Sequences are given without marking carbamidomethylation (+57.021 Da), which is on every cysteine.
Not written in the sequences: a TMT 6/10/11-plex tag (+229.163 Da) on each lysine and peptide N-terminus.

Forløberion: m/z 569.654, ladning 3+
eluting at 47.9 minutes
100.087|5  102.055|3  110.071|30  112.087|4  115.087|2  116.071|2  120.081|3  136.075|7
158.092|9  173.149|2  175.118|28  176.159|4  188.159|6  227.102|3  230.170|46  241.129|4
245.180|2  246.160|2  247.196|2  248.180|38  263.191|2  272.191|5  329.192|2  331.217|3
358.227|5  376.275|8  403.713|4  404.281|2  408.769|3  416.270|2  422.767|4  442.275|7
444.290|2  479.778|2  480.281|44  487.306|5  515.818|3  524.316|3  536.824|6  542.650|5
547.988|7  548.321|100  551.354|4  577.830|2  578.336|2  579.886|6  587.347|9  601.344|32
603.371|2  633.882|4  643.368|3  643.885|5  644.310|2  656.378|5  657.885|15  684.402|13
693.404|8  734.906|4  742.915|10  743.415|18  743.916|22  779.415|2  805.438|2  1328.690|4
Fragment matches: 175.118 y1+ +R, 358.227 b1+ +Q, 422.767 b3++ +KE, 480.281 b4++ +D, 536.824 b5++ +L, 601.344 b6++ +E, 657.885 b7++ +L, 693.404 b8++ +A, 158.092 y1-NH3+, 329.192 y3-CH4SO+, 442.275 y4-CH4SO+, 684.402 b8-H2O++, 548.321 prec-CH4SO+++, 102.055 E immonium, 112.087 R-NH3 immonium, 230.170 intact tag
Leading candidate: QKEDLELAM(+15.99)R (prob. 99%)
Mods: oxidation on M9; Elemental formula: C67[13C]8H129N17[15N]2O23S; Calculated mass: 1705.9439 Da; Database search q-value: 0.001; Protein match: Serine/threonine-protein kinase 10 (Stk10, O55098); Measured neutral mass: 1705.940 Da

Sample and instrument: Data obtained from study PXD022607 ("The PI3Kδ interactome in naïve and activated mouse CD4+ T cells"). Material from Mus musculus was analysed. Sample conditions: material: CD4+ T cell blasts; extract: streptavidin affinity purification; mixed: p110δ-AviTag vs control pull-down, unstimulated vs TCR-stimulated. enzyme=trypsin. The instrument was Q Exactive Plus, and the fragmentation method was HCD.